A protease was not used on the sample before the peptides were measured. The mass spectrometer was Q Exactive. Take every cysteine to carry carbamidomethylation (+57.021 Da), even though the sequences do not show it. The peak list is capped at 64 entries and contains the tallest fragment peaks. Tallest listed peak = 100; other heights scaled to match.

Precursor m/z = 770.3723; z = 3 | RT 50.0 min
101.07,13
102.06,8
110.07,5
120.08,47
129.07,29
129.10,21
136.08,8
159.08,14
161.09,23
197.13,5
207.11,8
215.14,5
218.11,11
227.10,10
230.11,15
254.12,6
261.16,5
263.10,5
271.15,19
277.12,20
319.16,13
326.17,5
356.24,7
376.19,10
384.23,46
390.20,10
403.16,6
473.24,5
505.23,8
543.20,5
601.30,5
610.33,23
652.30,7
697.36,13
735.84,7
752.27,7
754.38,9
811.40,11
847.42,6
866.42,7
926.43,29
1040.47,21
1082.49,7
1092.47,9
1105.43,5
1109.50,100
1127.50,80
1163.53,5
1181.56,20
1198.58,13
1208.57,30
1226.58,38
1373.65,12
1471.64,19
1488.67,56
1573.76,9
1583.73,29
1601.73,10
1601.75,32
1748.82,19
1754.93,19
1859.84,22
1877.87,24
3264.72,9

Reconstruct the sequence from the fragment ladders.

The precursor, m/z 770.3723 with charge state 3+, has neutral mass 2308.095 Da.

Starting from water plus a proton (19.018), the y series reads from the C-terminus:
y2 161.09: +142.07 = possibly A + A
y3 218.11: +57.02 = G
y4 319.16: +101.05 = T
Step from the final y ion to the whole peptide (MH+): 1989.94 = an unassigned stretch

b series, N-terminal residue first, counted from a proton (1.007):
b2 271.15: +270.14 = perhaps N + R (order unknown)
b3 384.23: +113.08 = L/I
b5 610.33: +226.10 = perhaps E + P (order unknown)
b6 697.36: +87.03 = S
b7 754.38: +57.02 = G
b8 811.40: +57.02 = G
b9 926.43: +115.03 = D
b10 1040.47: +114.04 = N
b11 1127.50: +87.03 = S
b12 1226.58: +99.08 = V
b13 1373.65: +147.07 = F
b14 1488.67: +115.02 = D
b15 1601.75: +113.08 = L/I
b16 1748.82: +147.07 = F
b17 1877.87: +129.05 = E

Across the two ladders, b 1877.87 to the complement of y 319.16: 113.08 = L/I

Combined: {270.14}L{226.10}SGGDNSVFDLFELTG{142.07}. These steps give only the mass of each gap. Read L as L or I.

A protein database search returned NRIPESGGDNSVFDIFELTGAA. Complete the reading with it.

NR weighs 270.144, for the gap of 270.14.
PE weighs 226.095, for the gap of 226.10.
AA weighs 142.074, for the gap of 142.07.
Peptide mass: 2308.097 Da (calculated).

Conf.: secure, 99%
Fragment assignments: 161.09 = y2; 218.11 = y3; 319.16 = y4; 271.15 = b2; 384.23 = b3; 610.33 = b5; 697.36 = b6; 754.38 = b7; 811.40 = b8; 926.43 = b9; 1040.47 = b10; 1127.50 = b11; 1226.58 = b12; 1373.65 = b13; 1488.67 = b14; 1601.75 = b15; 1748.82 = b16; 1877.87 = b17; 254.12 = b2-NH3; 1109.50 = b11-H2O; 1208.57 = b12-H2O; 1471.64 = b14-NH3; 735.84 = b14-H2O++; 1583.73 = b15-H2O; 1859.84 = b17-H2O; 356.24 = a3; 1198.58 = a12; 1573.76 = a15; 129.07 = int GA; 159.08 = int TG; 197.13 = int LT-H2O; 215.14 = int LT; 227.10 = int PE; 230.11 = int TGA; 261.16 = int IF; 263.10 = int FD; 277.12 = int FE; 376.19 = int FDI; 390.20 = int IFE; 505.23 = int DIFE; 543.20 = int PESGGD; 102.06 = Imm-E; 120.08 = Imm-F